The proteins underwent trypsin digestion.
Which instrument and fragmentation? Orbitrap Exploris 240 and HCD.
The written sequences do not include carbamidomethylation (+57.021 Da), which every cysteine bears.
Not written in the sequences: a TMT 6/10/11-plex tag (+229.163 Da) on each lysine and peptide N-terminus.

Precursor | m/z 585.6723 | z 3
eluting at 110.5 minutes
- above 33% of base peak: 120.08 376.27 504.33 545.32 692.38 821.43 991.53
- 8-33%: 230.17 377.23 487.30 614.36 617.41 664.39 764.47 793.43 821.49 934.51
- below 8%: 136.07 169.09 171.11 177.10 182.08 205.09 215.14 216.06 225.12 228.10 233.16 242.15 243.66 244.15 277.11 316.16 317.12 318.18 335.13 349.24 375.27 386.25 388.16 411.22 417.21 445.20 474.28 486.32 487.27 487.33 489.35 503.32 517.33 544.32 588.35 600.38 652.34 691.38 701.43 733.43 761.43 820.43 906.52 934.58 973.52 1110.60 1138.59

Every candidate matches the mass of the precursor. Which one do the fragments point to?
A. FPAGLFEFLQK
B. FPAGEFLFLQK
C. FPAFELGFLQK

C; FPAFELGFLQK. Count the b and y ions that match: 9 for A, 9 for B and 14 for C.

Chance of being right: 99%
Ion assignments: 120.08 = immonium F; 169.09 = int(PA); 171.11 = int(LG); 177.10 = int(GF-CO); 205.09 = int(GF); 230.17 = whole tag; 242.15 = int(LQ); 244.15 = y(2)-NH3^2; 277.11 = int(FE); 316.16 = int(PAF); 318.18 = int(LGF); 349.24 = a(1); 376.27 = y(1); 377.23 = b(1); 445.20 = int(PAFE); 474.28 = b(2); 486.32 = y(2)-H2O; 487.30 = y(2)-NH3; 504.33 = y(2); 517.33 = a(3); 545.32 = b(3); 600.38 = y(3)-NH3; 617.41 = y(3); 664.39 = a(4); 692.38 = b(4); 764.47 = y(4); 793.43 = a(5); 821.43 = b(5); 821.49 = y(5); 906.52 = a(6); 934.51 = b(6); 934.58 = y(6); 973.52 = b(7)-H2O; 991.53 = b(7); 1110.60 = a(8); 1138.59 = b(8)